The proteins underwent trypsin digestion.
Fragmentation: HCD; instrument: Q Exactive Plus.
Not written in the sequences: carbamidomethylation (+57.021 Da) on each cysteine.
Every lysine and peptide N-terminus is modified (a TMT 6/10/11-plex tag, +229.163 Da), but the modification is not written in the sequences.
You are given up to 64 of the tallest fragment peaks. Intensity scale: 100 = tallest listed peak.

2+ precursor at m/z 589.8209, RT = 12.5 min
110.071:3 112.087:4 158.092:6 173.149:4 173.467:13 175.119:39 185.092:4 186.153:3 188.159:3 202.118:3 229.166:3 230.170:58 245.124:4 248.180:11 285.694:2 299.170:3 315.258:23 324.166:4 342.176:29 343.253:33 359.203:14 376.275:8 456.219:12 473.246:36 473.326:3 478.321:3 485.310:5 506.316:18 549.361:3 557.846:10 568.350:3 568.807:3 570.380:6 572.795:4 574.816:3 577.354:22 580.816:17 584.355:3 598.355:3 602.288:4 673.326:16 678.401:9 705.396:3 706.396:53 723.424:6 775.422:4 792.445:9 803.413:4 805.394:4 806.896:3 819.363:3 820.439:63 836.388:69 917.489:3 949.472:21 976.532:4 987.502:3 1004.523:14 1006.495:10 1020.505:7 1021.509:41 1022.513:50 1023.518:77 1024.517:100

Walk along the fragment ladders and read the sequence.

The precursor has m/z 589.8209 and charge 2+, which gives a neutral mass of 1177.627 Da.

y series, C-terminal end first, starting from the mass of water plus a proton (19.018):
y1 175.119: +156.101 = R
y3 359.203: +184.084 = possibly P + S
y4 473.246: +114.043 = N
y5 602.288: +129.042 = E
y6 673.326: +71.038 = A
y7 836.388: +163.062 = Y
Going from the last y ion to the whole peptide (MH+): 342.25 = L/I with the terminal +229.16

b-ion ladder, read starting at the N-terminus, from a single proton (1.007):
b1 343.253: +342.246 = L/I with the terminal +229.16
b2 506.316: +163.063 = Y
b3 577.354: +71.038 = A
b4 706.396: +129.042 = E
b5 820.439: +114.043 = N
b6 917.489: +97.050 = P
b7 1004.523: +87.034 = S
Whole peptide (MH+, less water) minus the last b ion: 156.10 = R

Peptide match IYAENPSR; calc. mass 1177.629 Da. These steps cannot tell L from I.

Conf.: 0.99
Assigned peaks: 175.119 -> y1 | 359.203 -> y3 | 473.246 -> y4 | 602.288 -> y5 | 673.326 -> y6 | 836.388 -> y7 | 343.253 -> b1 | 506.316 -> b2 | 577.354 -> b3 | 706.396 -> b4 | 820.439 -> b5 | 917.489 -> b6 | 1004.523 -> b7 | 158.092 -> y1-NH3 | 245.124 -> y2-NH3 | 342.176 -> y3-NH3 | 456.219 -> y4-NH3 | 819.363 -> y7-NH3 | 803.413 -> b5-NH3 | 987.502 -> b7-NH3 | 315.258 -> a1 | 478.321 -> a2 | 549.361 -> a3 | 678.401 -> a4 | 792.445 -> a5 | 976.532 -> a7 | 580.816 -> precursor-H2O^2 | 185.092 -> int(PS) | 112.087 -> imm R-NH3 | 230.170 -> tag ion